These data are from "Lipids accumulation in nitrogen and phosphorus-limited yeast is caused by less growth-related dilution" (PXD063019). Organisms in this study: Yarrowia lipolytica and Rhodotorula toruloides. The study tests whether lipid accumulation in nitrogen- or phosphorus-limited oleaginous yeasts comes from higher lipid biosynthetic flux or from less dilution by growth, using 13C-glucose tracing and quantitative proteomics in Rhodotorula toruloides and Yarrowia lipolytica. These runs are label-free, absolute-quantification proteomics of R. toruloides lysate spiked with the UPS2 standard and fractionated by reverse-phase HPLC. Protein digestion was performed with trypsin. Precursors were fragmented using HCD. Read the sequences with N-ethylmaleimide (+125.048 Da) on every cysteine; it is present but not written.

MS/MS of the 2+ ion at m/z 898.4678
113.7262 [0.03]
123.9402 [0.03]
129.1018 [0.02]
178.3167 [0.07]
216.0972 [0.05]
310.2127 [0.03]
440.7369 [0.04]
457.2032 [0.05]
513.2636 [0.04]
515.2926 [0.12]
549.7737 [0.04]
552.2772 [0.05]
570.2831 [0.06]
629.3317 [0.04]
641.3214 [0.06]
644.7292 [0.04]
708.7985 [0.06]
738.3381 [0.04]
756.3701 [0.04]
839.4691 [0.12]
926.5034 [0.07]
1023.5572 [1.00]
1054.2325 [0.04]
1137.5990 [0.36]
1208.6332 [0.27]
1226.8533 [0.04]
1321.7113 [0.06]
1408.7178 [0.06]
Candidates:
  AGSATSLANPSPLNPAATR (99%)
Modifications: none; Formula: C75H126N24O27; Error: -0.8 ppm; Intensity explained: 77%; Backbone bonds with an ion: 9 of 18; Specificity: one end was not made by the enzyme
Peak assignments:
113.7262 [0.03] (?)
123.9402 [0.03] (?)
129.1018 [0.02] (?)
178.3167 [0.07] (?)
216.0972 [0.05] (b3)
310.2127 [0.03] (?)
440.7369 [0.04] (?)
457.2032 [0.05] (b6-H2O)
513.2636 [0.04] (?)
515.2926 [0.12] (y5)
549.7737 [0.04] (?)
552.2772 [0.05] (?)
570.2831 [0.06] (b7-H2O)
629.3317 [0.04] (y6)
641.3214 [0.06] (b8-H2O)
644.7292 [0.04] (?)
708.7985 [0.06] (?)
738.3381 [0.04] (?)
756.3701 [0.04] (?)
839.4691 [0.12] (y8)
926.5034 [0.07] (y9)
1023.5572 [1.00] (y10)
1054.2325 [0.04] (?)
1137.5990 [0.36] (y11)
1208.6332 [0.27] (y12)
1226.8533 [0.04] (?)
1321.7113 [0.06] (y13)
1408.7178 [0.06] (?)